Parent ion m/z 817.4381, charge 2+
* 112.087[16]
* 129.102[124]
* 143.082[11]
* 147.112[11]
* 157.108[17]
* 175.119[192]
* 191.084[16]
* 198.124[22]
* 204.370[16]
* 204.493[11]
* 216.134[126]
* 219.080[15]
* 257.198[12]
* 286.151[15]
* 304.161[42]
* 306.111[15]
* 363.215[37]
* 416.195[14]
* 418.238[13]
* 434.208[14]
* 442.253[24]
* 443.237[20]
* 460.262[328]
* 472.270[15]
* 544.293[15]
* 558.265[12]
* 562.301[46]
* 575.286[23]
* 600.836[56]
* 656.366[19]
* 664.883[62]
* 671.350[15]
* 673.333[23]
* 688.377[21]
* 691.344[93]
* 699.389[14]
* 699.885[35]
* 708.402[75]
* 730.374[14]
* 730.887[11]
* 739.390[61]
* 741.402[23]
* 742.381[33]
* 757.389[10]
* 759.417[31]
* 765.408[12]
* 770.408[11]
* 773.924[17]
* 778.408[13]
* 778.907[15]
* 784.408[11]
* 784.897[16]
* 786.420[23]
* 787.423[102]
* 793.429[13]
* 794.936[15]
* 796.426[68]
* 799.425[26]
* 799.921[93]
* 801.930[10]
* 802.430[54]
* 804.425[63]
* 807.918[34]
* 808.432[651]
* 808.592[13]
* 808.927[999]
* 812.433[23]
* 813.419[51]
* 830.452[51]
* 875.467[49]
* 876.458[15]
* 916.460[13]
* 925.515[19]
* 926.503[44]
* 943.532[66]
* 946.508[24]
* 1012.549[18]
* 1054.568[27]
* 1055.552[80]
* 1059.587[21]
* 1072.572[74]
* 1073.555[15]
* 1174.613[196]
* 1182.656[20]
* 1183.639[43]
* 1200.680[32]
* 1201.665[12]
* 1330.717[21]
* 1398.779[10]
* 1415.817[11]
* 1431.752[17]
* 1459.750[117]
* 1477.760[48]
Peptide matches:
#1 SMSKKELAALDRER | confident, 99%
Modified residues: none
Monoisotopic mass: 1632.8617 Da
Precursor mass error: -0.1 ppm
Intensity explained: 82%
Bond coverage: 13 of 13
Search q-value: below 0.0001
Neutral mass: 1632.862 Da
What each peak is: immonium R-NH3 at 112.087; internal-AA at 143.082; y1-H2O at 157.108; y1 at 175.119; a2 at 191.084; internal-SK-H2O at 198.124; internal-SK at 216.134; b2 at 219.080; internal-KK at 257.198; y2-H2O at 286.151; y2 at 304.161; b3 at 306.111; b4-H2O at 416.195; b4 at 434.208; y3-H2O at 442.253; y3-NH3 at 443.237; y3 at 460.262; y8 2+ at 472.270; b5-H2O at 544.293; y4-NH3 at 558.265; b5 at 562.301; y4 at 575.286; y10 2+ at 600.836; y11-NH3 2+ at 656.366; y11 2+ at 664.883; y5-NH3 at 671.350; b6-H2O at 673.333; y5 at 688.377; b6 at 691.344; y12-H2O 2+ at 699.389; y12-NH3 2+ at 699.885; y12 2+ at 708.402; b13 2+ at 730.374; y6-H2O at 741.402; y6-NH3 at 742.381; y6 at 759.417; y13-NH3 2+ at 765.408; y13 2+ at 773.924; b7-H2O at 786.420; b7 at 804.425; precursor-H2O 2+ at 808.432; precursor-NH3 2+ at 808.927; y7-H2O at 812.433; y7-NH3 at 813.419; y7 at 830.452; b8 at 875.467; y8-H2O at 925.515; y8-NH3 at 926.503; y8 at 943.532; b9 at 946.508; y9-H2O at 1054.568; y9-NH3 at 1055.552; b10 at 1059.587; y9 at 1072.572; b11 at 1174.613; y10-H2O at 1182.656; y10-NH3 at 1183.639; y10 at 1200.680; b12 at 1330.717; y12-NH3 at 1398.779; y12 at 1415.817; b13 at 1459.750

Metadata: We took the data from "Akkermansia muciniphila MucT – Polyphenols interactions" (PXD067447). organism=Akkermansia muciniphila ATCC BAA-835. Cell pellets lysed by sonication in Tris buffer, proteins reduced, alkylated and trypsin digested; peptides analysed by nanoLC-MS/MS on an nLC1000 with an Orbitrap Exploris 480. Experimental condition: strain: MucT (ATCC BAA-835); material: cells; medium: basal medium; treatment: vehicle control; time: 21 h. The peptides result from digestion with trypsin. Spectra were recorded on Orbitrap Exploris 480 using HCD fragmentation.